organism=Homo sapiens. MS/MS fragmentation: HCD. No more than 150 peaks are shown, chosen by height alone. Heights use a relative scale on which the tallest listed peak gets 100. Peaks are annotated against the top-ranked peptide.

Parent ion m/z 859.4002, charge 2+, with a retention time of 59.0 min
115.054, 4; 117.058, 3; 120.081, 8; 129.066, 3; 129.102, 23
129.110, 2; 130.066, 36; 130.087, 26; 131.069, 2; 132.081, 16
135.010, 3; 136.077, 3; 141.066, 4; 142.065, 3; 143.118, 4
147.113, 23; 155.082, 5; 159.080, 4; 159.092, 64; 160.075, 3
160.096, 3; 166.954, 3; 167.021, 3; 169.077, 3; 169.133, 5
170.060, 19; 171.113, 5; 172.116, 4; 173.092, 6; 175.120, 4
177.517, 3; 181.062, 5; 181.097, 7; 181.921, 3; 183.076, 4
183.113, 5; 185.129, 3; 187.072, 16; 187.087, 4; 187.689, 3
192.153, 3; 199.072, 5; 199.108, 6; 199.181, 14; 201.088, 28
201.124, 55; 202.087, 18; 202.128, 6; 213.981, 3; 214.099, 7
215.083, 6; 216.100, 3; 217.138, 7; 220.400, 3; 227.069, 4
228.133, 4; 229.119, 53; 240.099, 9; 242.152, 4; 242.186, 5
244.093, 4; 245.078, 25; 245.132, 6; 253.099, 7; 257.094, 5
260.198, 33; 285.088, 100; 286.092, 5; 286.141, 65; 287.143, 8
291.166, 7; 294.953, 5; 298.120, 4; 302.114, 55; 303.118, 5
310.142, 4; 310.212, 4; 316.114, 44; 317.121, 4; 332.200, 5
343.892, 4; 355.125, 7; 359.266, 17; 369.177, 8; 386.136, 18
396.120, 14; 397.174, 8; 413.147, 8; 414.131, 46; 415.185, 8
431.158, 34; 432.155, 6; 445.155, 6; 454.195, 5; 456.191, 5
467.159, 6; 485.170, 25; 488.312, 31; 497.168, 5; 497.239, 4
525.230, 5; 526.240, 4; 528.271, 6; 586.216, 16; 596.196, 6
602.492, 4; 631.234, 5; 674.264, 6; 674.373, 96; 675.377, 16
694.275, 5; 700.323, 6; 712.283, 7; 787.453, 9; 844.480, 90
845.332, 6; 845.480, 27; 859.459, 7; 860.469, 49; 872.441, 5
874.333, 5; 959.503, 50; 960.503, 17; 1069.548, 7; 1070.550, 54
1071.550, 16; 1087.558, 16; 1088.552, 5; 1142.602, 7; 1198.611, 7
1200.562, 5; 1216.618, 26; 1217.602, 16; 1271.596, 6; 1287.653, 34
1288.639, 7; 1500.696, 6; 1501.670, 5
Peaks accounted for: 674.373 y(6) | 844.480 y(8) | 286.141 internal DGI | 159.092 Imm-W | 302.114 b(2) | 201.124 internal EV-CO | 1070.550 y(10)-NH3 | 229.119 internal EV | 959.503 y(9) | 316.114 internal DEA | 1287.653 y(12) | 431.158 b(3) | 260.198 y(2) | 488.312 y(4) | 201.088 internal EA | 845.480 y(8) 13C | 1216.618 y(11) | 130.087 y(1)-NH3 | 245.078 internal DE | 129.102 y(1)-H2O | 147.113 y(1) | 960.503 y(9) 13C | 359.266 y(3) | 187.072 internal GE | 675.377 y(6) 13C | 1087.558 y(10) | 1071.550 y(10)-NH3 13C | 787.453 y(7) | 415.185 internal GEEV | 287.143 internal DGI 13C | 413.147 b(3)-H2O | 1198.611 y(11)-H2O | 1069.548 y(10)-H2O | 445.155 internal DEAE | 202.128 internal EV-CO 13C | 173.092 internal EA-CO | 700.323 y(13)-NH3++ | 874.333 b(7) | 631.234 b(5) | 171.113 internal GI | 242.186 y(2)-H2O | 1088.552 y(10) 13C | 303.118 b(2) 13C | 244.093 internal QD | 143.118 internal GI-CO | 228.133 internal GIG | 183.076 internal EA-H2O | 160.096 Imm-W 13C | 216.100 internal QD-CO
Match: WDEAEQDGIGEEVLK, 99%
Modified residues: none
Calculated mass: 1716.7843 Da
Backbone bonds with an ion: 12 of 14
Protein: 26S proteasome regulatory subunit 6A (PSMC3, P17980)
Species: Homo sapiens
Observed mass: 1716.786 Da
Stretches of unproven order: W1-D2, G10-E11